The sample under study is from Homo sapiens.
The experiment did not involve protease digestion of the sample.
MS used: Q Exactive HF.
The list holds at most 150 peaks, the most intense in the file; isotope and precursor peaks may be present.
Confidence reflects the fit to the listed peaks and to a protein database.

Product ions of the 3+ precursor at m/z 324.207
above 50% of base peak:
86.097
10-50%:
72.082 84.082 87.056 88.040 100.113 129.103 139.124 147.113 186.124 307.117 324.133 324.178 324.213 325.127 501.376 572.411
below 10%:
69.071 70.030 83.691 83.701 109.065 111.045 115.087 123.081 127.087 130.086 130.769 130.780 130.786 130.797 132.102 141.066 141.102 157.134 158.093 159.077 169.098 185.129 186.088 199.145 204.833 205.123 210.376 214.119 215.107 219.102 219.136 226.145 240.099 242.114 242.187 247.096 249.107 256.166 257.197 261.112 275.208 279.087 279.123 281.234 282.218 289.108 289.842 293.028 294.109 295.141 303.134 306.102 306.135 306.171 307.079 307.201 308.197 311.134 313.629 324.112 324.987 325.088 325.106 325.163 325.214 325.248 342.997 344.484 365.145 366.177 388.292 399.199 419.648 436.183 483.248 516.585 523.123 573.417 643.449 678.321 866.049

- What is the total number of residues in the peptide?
  Length: 9 residues.

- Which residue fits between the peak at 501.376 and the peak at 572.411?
  A difference of 71.035 is observed; it matches alanine (A), residue mass 71.037.

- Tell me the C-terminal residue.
  Lysine, written K.

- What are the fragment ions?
  72.082 = imm(V), 84.082 = imm(K-NH3), 86.097 = imm(L/I), 87.056 = a_1, 129.103 = y_1-H2O, 130.086 = y_1-NH3, 147.113 = y_1, 186.124 = a_2, 214.119 = b_2, 256.166 = internal AAI, 257.197 = y_2-H2O, 275.208 = y_2, 311.134 = b_3-NH3, 388.292 = y_3, 399.199 = b_4, 501.376 = y_4, 572.411 = y_5, 573.417 = y_5 M+1, 643.449 = y_6

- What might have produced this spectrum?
  NVNAAILKK - secure